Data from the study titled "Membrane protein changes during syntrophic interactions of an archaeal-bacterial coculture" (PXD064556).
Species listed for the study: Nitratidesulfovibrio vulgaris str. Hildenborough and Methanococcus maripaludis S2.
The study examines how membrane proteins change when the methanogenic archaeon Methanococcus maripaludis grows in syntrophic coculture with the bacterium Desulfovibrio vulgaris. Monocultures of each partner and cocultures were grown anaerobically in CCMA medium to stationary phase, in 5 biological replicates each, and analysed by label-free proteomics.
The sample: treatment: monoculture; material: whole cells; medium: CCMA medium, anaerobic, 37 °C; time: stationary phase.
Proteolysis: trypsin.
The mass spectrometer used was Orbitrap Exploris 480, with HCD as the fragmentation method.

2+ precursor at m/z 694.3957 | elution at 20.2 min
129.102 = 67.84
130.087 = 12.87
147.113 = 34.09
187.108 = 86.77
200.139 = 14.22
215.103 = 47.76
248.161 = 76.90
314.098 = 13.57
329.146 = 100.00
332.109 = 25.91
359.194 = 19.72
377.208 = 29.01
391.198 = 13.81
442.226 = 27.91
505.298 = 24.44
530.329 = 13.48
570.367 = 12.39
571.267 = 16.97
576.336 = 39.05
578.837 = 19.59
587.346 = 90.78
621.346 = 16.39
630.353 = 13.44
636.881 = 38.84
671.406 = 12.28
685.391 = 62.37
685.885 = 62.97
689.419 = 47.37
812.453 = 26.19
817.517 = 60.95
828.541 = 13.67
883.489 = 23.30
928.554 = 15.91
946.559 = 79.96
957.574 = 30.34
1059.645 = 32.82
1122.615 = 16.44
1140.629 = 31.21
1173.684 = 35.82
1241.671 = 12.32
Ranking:
#1 DVNLEKLAKETK | 99%
Modified residues: none
Calculated monoisotopic mass: 1386.7718 Da
Error: +3.6 ppm
Explained intensity: 89%
Backbone bonds with an ion: 10 of 11
From protein: CDC48 cell division cycle protein family member (MMP0176, Q6M0U2)
Taxon: Methanococcus maripaludis
Precursor neutral mass: 1386.777 Da
Annotated peaks:
ion	m/z
y1	147.113
y2	248.161
y4	505.298
y5	576.336
y6	689.419
y7	817.517
y8	946.559
y9	1059.645
y9++	530.329
y10	1173.684
y10++	587.346
y11++	636.881
b2	215.103
b3	329.146
b4	442.226
b5	571.267
b7	812.453
b8	883.489
b10	1140.629
b11	1241.671
b11++	621.346
y1-H2O	129.102
y1-NH3	130.087
y3-H2O	359.194
y6-H2O	671.406
y8-H2O	928.554
y10-NH3++	578.837
b10-H2O	1122.615
a2	187.108
parent-H2O++	685.391
parent-NH3++	685.885
int AK	200.139